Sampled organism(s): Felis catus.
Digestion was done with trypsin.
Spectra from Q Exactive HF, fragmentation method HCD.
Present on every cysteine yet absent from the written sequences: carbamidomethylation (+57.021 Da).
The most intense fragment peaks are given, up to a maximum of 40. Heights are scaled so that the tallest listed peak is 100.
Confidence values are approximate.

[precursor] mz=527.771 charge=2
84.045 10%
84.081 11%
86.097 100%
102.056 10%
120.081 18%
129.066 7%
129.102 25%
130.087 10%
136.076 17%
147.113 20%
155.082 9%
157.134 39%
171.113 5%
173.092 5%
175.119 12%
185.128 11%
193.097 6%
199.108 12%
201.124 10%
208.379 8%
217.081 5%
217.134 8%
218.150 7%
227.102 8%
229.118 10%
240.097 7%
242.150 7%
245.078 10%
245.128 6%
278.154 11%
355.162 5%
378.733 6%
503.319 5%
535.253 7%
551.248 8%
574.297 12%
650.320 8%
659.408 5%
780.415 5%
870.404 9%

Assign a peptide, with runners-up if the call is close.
{"ALGYVTGDMK": "99%"}

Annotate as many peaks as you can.
86.097 → Imm-L/I
157.134 → a_2+
129.102 → y_1-H2O+
147.113 → y_1+
136.076 → Imm-Y
84.081 → Imm-K-NH3
185.128 → b_2+
278.154 → y_2+
130.087 → y_1-NH3+
201.124 → VT internal
870.404 → y_8+
551.248 → y_5+
650.320 → y_6+
242.150 → b_3+
171.113 → LG internal

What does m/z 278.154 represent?
The identity of the m/z 278.154 peak is y_2+: the last 2 residues (MK), charge 1+.

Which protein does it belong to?
Urea transporter 1 (A0ABI7XTL5), residues 339 to 348 (other genes whose proteins hold it: 2).

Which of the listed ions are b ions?
b2 and b3.